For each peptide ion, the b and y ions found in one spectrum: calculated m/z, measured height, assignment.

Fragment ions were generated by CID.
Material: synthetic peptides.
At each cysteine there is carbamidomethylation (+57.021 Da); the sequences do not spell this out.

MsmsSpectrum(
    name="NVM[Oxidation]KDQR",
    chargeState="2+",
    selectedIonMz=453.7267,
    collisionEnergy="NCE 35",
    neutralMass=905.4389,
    x=[175.119,214.119,245.128,302.642,303.178,347.171,361.154,396.705,418.204,489.249,546.299,604.276,693.335,732.334,792.403],
    intensity=[4.41,3.70,1.29,1.10,100.00,6.60,5.31,12.41,9.28,4.16,6.48,69.38,10.71,3.05,2.14],
    assignment=["y1","b2","b4²⁺","b5²⁺","y2","y5²⁺","b3","y6²⁺","y3","b4","y4","b5","y5","b6","y6"]
)

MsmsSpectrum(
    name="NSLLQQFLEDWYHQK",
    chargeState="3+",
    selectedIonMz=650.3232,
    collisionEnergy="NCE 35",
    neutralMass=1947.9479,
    x=[202.082,206.619,275.171,288.150,315.166,381.190,412.230,428.250,438.704,503.225,556.309,559.767,575.294,633.301,684.367,697.330,761.360,761.373,817.902,831.436,837.899,874.444,876.400,901.928,917.960,944.520,1005.442,1073.563,1118.526,1188.589,1265.595],
    intensity=[2.37,0.06,0.75,0.25,9.99,1.16,1.77,3.12,0.91,1.29,0.99,1.27,1.75,24.35,0.61,9.80,40.58,40.58,100.00,0.61,1.15,63.13,2.37,0.56,7.20,0.37,1.22,0.42,0.48,0.18,0.26],
    assignment=["b2","y3²⁺","y2","y4²⁺","b3","y5²⁺","y3","b4","y6²⁺","y7²⁺","b5","y8²⁺","y4","y9²⁺","b6","y10²⁺","y11²⁺","y5","y12²⁺","b7","b13²⁺","y13²⁺","y6","b14²⁺","y14²⁺","b8","y7","b9","y8","b10","y9"]
)

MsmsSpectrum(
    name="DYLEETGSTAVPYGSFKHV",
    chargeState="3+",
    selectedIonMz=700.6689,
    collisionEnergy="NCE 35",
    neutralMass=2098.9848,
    x=[255.145,279.098,337.685,383.240,392.182,419.216,467.743,517.277,521.224,530.309,552.795,603.319,617.341,646.835,650.267,674.362,675.346,725.870,751.314,790.391,808.336,837.425,854.912,895.368,911.455,934.478,991.960,996.416,1033.547,1067.453,1104.584,1166.521,1426.637,1579.775],
    intensity=[0.28,13.87,0.36,0.25,9.59,0.30,12.66,2.83,8.22,0.47,1.65,11.43,0.56,7.27,6.15,2.09,23.66,35.77,6.36,60.84,1.16,1.38,100.00,1.26,93.65,4.73,1.61,0.45,0.47,0.72,0.20,1.76,0.01,0.03],
    assignment=["y2","b2","y6²⁺","y3","b3","y7²⁺","y8²⁺","y9²⁺","b4","y4","y10²⁺","y11²⁺","y5","y12²⁺","b5","y6","y13²⁺","y14²⁺","b6","y15²⁺","b7","y7","y16²⁺","b8","y17²⁺","y8","b18²⁺","b9","y9","b10","y10","b11","b13","y15"]
)

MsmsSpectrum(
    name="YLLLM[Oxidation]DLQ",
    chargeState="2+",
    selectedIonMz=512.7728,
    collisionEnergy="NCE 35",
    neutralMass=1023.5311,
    x=[147.076,260.160,277.155,375.187,390.239,503.323,522.223,635.307,650.358,748.391,765.385,861.475,878.469],
    intensity=[11.51,9.83,6.82,47.05,15.23,90.67,18.23,15.14,64.45,4.89,20.52,1.51,100.00],
    assignment=["y1","y2","b2","y3","b3","b4","y4","y5","b5","y6","b6","y7","b7"]
)

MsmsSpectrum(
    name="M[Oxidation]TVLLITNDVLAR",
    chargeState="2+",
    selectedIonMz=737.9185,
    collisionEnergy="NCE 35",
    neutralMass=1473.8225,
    x=[246.156,249.090,344.193,348.159,359.240,394.717,451.259,458.309,461.243,507.801,564.343,573.336,574.327,613.877,664.401,687.378,687.411,788.426,788.459,901.510,902.502,1014.594,1017.529,1116.597,1127.678,1226.747,1229.681,1300.718,1327.794],
    intensity=[6.95,11.04,1.37,17.27,13.50,0.06,0.10,6.76,14.81,0.27,0.41,11.55,20.65,0.83,0.51,52.49,52.49,100.00,100.00,82.86,36.13,50.88,3.49,9.14,43.82,7.53,8.95,4.57,0.44],
    assignment=["y2","b2","y6²⁺","b3","y3","y7²⁺","y8²⁺","y4","b4","y9²⁺","y10²⁺","y5","b5","y11²⁺","y12²⁺","y6","b6","y7","b7","y8","b8","y9","b9","b10","y10","y11","b11","b12","y12"]
)

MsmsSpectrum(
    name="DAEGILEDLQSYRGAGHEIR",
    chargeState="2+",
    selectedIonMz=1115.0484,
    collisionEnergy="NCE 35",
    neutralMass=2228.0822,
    x=[373.135,417.246,486.219,554.305,573.294,599.304,611.326,637.323,682.363,693.865,728.346,739.385,751.379,774.370,815.900,838.400,843.373,872.442,895.486,906.929,928.984,956.457,971.451,1027.993,1058.549,1145.581,1171.548,1273.640,1334.611,1386.724,1490.712,1501.751,1547.734,1630.793,1675.792,1743.877,1812.851,1856.961,1913.983,1941.894],
    intensity=[1.93,2.42,4.85,5.87,0.97,2.18,5.18,2.62,4.45,100.00,4.40,29.17,32.40,0.98,3.19,1.48,5.66,5.70,2.44,1.75,3.31,2.24,7.69,6.89,80.81,3.49,1.96,0.89,0.58,5.36,8.65,1.05,0.89,0.54,3.63,0.77,4.10,0.20,0.71,17.18],
    assignment=["b4","y3","b5","y4","y10²⁺","b6","y5","y11²⁺","y6","y12²⁺","b7","y7","y13²⁺","b14²⁺","y14²⁺","b16²⁺","b8","y15²⁺","y8","b17²⁺","y16²⁺","b9","b18²⁺","b19²⁺","y9","y10","b11","y11","b12","y12","b13","y13","b14","y14","b16","y15","b17","y16","y17","b18"]
)

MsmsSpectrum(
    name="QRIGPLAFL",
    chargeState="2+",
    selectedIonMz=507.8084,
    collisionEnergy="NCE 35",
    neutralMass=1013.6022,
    x=[228.140,279.170,285.167,333.208,350.207,368.727,398.251,442.261,455.272,463.292,552.325,560.344,617.366,665.409,730.450,736.446,883.515,886.551],
    intensity=[0.14,36.35,3.99,0.24,5.49,9.14,3.23,100.00,3.18,1.03,0.32,2.65,2.75,11.86,6.07,51.22,6.67,0.05],
    assignment=["b4²⁺","y2","b2","b6²⁺","y3","b7²⁺","b3","b8²⁺","b4","y4","b5","y5","y6","b6","y7","b7","b8","y8"]
)

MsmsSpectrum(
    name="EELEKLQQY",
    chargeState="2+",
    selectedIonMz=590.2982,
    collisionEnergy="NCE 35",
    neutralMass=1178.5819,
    x=[182.081,259.092,310.140,372.177,438.198,461.256,499.761,501.219,525.777,551.282,629.314,679.377,742.398,808.420,870.457,921.504,998.515],
    intensity=[40.16,19.54,100.00,7.45,39.40,32.37,59.47,14.94,2.42,32.64,8.87,89.60,17.60,51.90,70.26,43.16,16.20],
    assignment=["y1","b2","y2","b3","y3","y7²⁺","b8²⁺","b4","y8²⁺","y4","b5","y5","b6","y6","b7","y7","b8"]
)

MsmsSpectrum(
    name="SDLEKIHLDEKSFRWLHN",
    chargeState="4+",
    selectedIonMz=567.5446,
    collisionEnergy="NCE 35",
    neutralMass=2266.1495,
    x=[203.066,242.466,270.120,275.148,285.145,287.148,316.150,343.690,351.185,363.196,363.198,383.204,394.200,406.212,412.219,436.730,436.898,444.555,445.193,468.761,480.246,526.275,527.936,544.293,569.283,573.288,608.815,654.843,666.328,666.686,686.372,698.359,722.870,725.384,771.894,791.400,823.431,847.942,872.453,911.989,936.515,959.485,976.510,999.526,1051.542,1087.580,1090.566,1180.584,1216.622,1331.649],
    intensity=[6.48,0.23,6.10,0.15,0.06,0.26,4.75,0.13,0.56,0.70,0.70,0.85,0.26,5.22,11.09,1.51,1.51,1.19,6.33,4.16,6.73,16.42,53.17,17.94,0.16,1.75,100.00,4.55,24.74,24.74,5.08,2.58,40.62,8.56,0.20,23.13,8.56,15.36,1.40,4.24,0.76,3.24,1.43,3.70,3.99,0.31,0.06,0.46,0.45,0.18],
    assignment=["b2","y5³⁺","y2","b7³⁺","y4²⁺","b5²⁺","b3","b6²⁺","b9³⁺","y5²⁺","y8³⁺","y3","b10³⁺","y9³⁺","b7²⁺","y6²⁺","b11³⁺","y10³⁺","b4","b8²⁺","y7²⁺","b9²⁺","y12³⁺","y8²⁺","y4","b5","y9²⁺","b11²⁺","y10²⁺","b16³⁺","b6","b12²⁺","y11²⁺","y5","b13²⁺","y12²⁺","b7","y13²⁺","y6","y14²⁺","b8","y7","y15²⁺","b16²⁺","b9","y8","y17²⁺","b10","y9","y10"]
)

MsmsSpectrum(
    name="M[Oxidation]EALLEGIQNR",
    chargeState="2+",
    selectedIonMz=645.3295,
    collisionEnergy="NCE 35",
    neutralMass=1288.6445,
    x=[277.085,289.162,294.167,348.122,415.230,417.220,461.206,507.291,530.305,571.812,574.291,587.326,703.333,716.369,760.355,829.453,873.439,942.537,1001.497,1013.574,1115.540,1142.616],
    intensity=[22.64,12.83,0.94,45.97,1.14,49.85,39.77,2.29,14.10,2.10,41.09,100.00,43.46,97.07,9.01,84.18,28.98,44.70,12.93,27.95,3.98,2.75],
    assignment=["b2","y2","y5²⁺","b3","y7²⁺","y3","b4","y9²⁺","y4","y10²⁺","b5","y5","b6","y6","b7","y7","b8","y8","b9","y9","b10","y10"]
)

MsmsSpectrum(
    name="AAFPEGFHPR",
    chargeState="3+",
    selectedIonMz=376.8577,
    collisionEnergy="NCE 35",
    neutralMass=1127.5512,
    x=[143.081,175.119,205.119,272.172,278.653,290.150,307.164,371.685,387.203,409.231,420.212,477.727,516.245,529.264,556.299,573.267,613.320,742.363,839.416,954.447],
    intensity=[11.11,0.54,0.14,0.73,0.42,9.27,1.60,0.09,0.07,0.37,100.00,0.08,0.31,11.99,0.09,0.07,0.66,0.27,0.08,0.02],
    assignment=["b2","y1","y3²⁺","y2","y4²⁺","b3","y5²⁺","y6²⁺","b4","y3","y7²⁺","b9²⁺","b5","y9²⁺","y4","b6","y5","y6","y7","b9"]
)

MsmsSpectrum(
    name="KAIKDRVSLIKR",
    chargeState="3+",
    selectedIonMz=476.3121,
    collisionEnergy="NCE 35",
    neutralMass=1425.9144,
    x=[157.115,175.119,200.139,221.163,265.195,303.214,308.711,313.223,356.727,358.245,406.261,416.298,436.295,441.318,449.777,493.809,506.319,529.382,556.345,557.856,562.861,614.398,616.414,626.909,649.917,712.446,715.482,811.515,871.584,898.547,986.611,1011.631,1124.715],
    intensity=[1.03,16.85,2.04,0.19,0.49,3.25,0.69,2.87,1.43,1.65,4.39,6.46,17.64,14.26,17.08,6.92,3.91,5.68,4.86,23.89,9.22,85.74,6.26,30.86,100.00,0.82,2.90,0.75,0.45,0.12,0.05,0.20,3.27],
    assignment=["b3²⁺","y1","b2","b4²⁺","y4²⁺","y2","y5²⁺","b3","b6²⁺","y6²⁺","b7²⁺","y3","y7²⁺","b4","b8²⁺","y8²⁺","b9²⁺","y4","b5","y9²⁺","b10²⁺","y10²⁺","y5","b11²⁺","y11²⁺","b6","y6","b7","y7","b8","y8","b9","b10"]
)

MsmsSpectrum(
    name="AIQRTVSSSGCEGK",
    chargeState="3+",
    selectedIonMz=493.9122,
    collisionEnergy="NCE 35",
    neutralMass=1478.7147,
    x=[147.113,167.092,185.128,204.134,235.148,247.107,275.618,285.672,313.187,319.134,333.177,335.206,362.650,378.722,406.166,422.238,455.700,465.754,469.288,494.265,506.224,550.229,570.336,574.280,584.275,637.261,648.304,667.312,669.404,704.846,724.293,756.436,811.325,843.468,910.393,930.500,987.522,1011.441,1147.552,1167.542],
    intensity=[0.36,0.04,8.06,1.67,0.26,0.05,0.29,2.16,2.92,2.85,0.63,20.85,6.49,10.08,15.92,4.15,1.41,8.39,3.69,0.02,0.33,17.19,2.61,1.07,4.92,10.81,100.00,2.13,14.17,0.40,9.25,4.23,32.91,1.28,0.35,0.27,0.06,0.13,0.01,0.02],
    assignment=["y1","y3²⁺","b2","y2","b4²⁺","y4²⁺","y5²⁺","b5²⁺","b3","y6²⁺","y3","b6²⁺","y7²⁺","b7²⁺","y8²⁺","b8²⁺","y9²⁺","b9²⁺","b4","b10²⁺","y10²⁺","y5","b5","b11²⁺","y11²⁺","y6","y12²⁺","b13²⁺","b6","y13²⁺","y7","b7","y8","b8","y9","b9","b10","y10","b11","y11"]
)